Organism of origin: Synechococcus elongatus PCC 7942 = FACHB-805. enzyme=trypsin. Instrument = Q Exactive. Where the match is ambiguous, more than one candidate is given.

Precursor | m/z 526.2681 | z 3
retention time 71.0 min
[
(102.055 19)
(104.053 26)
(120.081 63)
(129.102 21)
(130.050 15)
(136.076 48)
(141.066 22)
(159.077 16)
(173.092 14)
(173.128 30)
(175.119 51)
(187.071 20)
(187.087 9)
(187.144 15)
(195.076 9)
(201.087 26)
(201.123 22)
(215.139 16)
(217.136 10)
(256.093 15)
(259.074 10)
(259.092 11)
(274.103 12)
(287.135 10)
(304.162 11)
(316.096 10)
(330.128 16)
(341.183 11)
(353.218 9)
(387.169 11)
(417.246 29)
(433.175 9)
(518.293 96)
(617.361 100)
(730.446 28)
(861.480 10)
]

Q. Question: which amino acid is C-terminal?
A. Arginine (R)

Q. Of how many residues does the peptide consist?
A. Residues: 14.

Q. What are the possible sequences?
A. ADSLAEEMIVTLER
Match probability: 99%

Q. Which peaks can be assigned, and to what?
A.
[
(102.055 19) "imm E"
(104.053 26) "imm M"
(120.081 63) "?"
(129.102 21) "?"
(130.050 15) "?"
(136.076 48) "?"
(141.066 22) "?"
(159.077 16) "a2"
(173.092 14) "int AE-CO"
(173.128 30) "int SL-CO"
(175.119 51) "y1"
(187.071 20) "b2"
(187.087 9) "?"
(187.144 15) "int TL-CO"
(195.076 9) "?"
(201.087 26) "int AE"
(201.123 22) "int SL"
(215.139 16) "int TL"
(217.136 10) "?"
(256.093 15) "b3-H2O"
(259.074 10) "?"
(259.092 11) "int EE"
(274.103 12) "b3"
(287.135 10) "y2-NH3"
(304.162 11) "y2"
(316.096 10) "?"
(330.128 16) "int AEE"
(341.183 11) "?"
(353.218 9) "?"
(387.169 11) "?"
(417.246 29) "y3"
(433.175 9) "?"
(518.293 96) "y4"
(617.361 100) "y5"
(730.446 28) "y6"
(861.480 10) "y7"
]

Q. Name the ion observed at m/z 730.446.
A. m/z 730.446 is labelled y6, which refers to the last 6 residues (IVTLER), charge 1+.